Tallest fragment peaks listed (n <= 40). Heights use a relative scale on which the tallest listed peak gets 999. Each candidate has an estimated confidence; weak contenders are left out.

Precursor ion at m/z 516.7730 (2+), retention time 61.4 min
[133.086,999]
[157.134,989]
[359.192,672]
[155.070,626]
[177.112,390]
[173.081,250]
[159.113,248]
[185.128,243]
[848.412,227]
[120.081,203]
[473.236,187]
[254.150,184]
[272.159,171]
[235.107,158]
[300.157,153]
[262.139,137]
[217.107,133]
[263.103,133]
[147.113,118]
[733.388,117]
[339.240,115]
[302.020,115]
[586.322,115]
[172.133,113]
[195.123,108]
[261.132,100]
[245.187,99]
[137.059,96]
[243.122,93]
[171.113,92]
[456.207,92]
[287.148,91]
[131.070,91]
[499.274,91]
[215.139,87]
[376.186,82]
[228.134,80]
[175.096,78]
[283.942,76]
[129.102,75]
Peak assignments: 120.081 imm. F, 129.102 y1-H2O, 147.113 y1, 157.134 a2, 185.128 b2, 228.134 int LN, 235.107 int DF-CO, 262.139 y2, 263.103 int DF, 272.159 a3, 300.157 b3, 359.192 y3, 376.186 int LDF, 456.207 y4-NH3, 473.236 y4, 586.322 y5, 733.388 y6, 848.412 y7
Candidate: ALDFLNPDK - 99%
Formula: C47H73N11O15
Intensity explained: 48%
Backbone bonds with an ion: 7 of 8
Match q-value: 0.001
Protein: NAD+ dependent glutamate dehydrogenase (PTSG_03508, F2U5T7)
Residues: 20-28
Protein's organism: Salpingoeca rosetta
Observed mass: 1031.531 Da
Order taken from the database: A1-L2

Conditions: The study examines the function and protein binding partners of the bacterial sulfonolipid IOR-1A, an inhibitor of rosette formation in the choanoflagellate Salpingoeca rosetta. Synthetic photoaffinity IOR probes were applied to live cells or lysates of S. rosetta and of the bacteria Algoriphagus machipongonensis and Echinicola pacifica. After UV crosslinking, probe-bound proteins were enriched and identified by chemical proteomics. Digestion of the proteins employed trypsin.